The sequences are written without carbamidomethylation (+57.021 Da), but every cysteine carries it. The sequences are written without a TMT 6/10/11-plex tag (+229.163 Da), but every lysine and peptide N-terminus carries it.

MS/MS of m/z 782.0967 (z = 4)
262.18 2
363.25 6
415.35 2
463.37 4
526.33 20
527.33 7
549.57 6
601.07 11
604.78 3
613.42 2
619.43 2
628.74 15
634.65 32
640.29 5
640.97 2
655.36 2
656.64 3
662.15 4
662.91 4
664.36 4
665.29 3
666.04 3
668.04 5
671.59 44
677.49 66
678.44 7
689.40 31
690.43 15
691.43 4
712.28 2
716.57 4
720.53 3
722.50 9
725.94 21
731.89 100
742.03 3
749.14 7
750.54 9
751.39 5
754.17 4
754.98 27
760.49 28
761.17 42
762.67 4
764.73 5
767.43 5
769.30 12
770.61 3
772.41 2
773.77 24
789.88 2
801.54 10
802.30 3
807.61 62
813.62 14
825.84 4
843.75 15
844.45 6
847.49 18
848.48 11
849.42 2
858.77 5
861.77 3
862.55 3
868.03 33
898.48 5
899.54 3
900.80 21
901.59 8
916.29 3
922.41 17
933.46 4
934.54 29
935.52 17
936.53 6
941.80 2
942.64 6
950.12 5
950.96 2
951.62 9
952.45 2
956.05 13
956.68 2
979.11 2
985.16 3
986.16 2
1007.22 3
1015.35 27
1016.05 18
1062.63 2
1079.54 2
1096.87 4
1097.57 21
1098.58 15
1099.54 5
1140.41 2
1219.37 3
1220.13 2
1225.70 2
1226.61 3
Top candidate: SHSDNDRPNCSWNTQYSSAYYTSR [99%]
PTMs: only the fixed ones; Formula: C128[13C]4H190N39[15N]O47S; Calculated monoisotopic mass: 3124.3532 Da; Error: +1.4 ppm; Matched intensity: 30%; Bonds covered: 11 of 23; Neutral mass: 3124.358 Da; Order not fixed by the main ion series: S1-S11, T22-R24
Peak assignments: y3 (363.25), y4 (526.33), y4 isotope (527.33), b14+++ (634.65), y5 (689.40), y5 isotope (690.43), b11++ (750.54), y6 (760.49), b12++ (843.75), y7 (847.49), y7 isotope (848.48), b13++ (900.80), y8 (934.54), y8 isotope (935.52), b15++ (1015.35), y9-H2O (1079.54), y9 (1097.57), y9 isotope (1098.58), y10 (1225.70)

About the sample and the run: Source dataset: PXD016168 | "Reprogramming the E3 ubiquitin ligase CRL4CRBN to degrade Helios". The biological material was derived from Homo sapiens. The sample: run type: fraction series; strain: Jurkat; material: cells; health: T-cell acute lymphoblastic leukemia cell line; time: 4 hours; tmt channels: vehicle (DMSO) x3, ALV1 1 µM, ALV2 1 µM; fraction: 21. Proteolysis was carried out with trypsin. How were the spectra acquired? On Orbitrap Fusion Lumos, using CID. Fragments were measured at unit resolution, so match them within 0.5 m/z.